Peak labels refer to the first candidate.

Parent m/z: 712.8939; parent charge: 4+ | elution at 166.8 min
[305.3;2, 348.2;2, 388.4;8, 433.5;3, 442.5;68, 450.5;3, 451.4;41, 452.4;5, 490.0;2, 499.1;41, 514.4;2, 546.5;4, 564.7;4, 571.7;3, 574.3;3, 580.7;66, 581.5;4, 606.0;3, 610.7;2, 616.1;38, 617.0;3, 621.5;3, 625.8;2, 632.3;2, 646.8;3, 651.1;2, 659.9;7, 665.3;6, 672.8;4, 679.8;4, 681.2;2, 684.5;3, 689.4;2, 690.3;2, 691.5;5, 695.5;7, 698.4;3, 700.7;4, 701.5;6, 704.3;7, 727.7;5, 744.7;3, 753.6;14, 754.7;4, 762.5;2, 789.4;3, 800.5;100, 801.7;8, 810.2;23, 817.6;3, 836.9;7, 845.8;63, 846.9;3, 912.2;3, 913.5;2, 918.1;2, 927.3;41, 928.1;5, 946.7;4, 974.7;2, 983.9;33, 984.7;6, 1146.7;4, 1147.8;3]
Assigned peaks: 442.5 -> y(2)(2+), 451.4 -> y(1), 452.4 -> y(1) 13C, 499.1 -> y(3)(2+), 580.7 -> y(4)(2+), 616.1 -> y(5)(2+), 704.3 -> b(6), 753.6 -> b(13)(2+), 810.2 -> b(14)(2+), 817.6 -> b(7), 845.8 -> b(15)(2+), 927.3 -> b(16)(2+), 983.9 -> b(17)(2+), 1146.7 -> b(10), 1147.8 -> b(10) 13C
Sequence: ADLEM(ox)QIESLTEELAYLK(tmtpro)K(tmtpro), almost certain, 99%
Mods: oxidation on M5, a TMTpro tag on K18 and a TMTpro tag on K19; Molecular formula: C114[13C]14H212N24[15N]4O41S; Calculated mass: 2847.5437 Da; Bonds covered: 9 of 18; Protein match: Keratin, type I cytoskeletal 10 (KRT10, P13645); Observed mass: 2847.546 Da; Order not fixed by the main ion series: A1-Q6, E8-L10, T11-E13

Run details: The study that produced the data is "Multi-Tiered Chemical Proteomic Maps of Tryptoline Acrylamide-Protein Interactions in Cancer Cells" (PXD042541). The sample analysed here came from Homo sapiens. The protein sample was treated with trypsin for digestion. The data were collected using CID fragmentation. Low-resolution MS/MS; allow 0.5 m/z on fragment masses.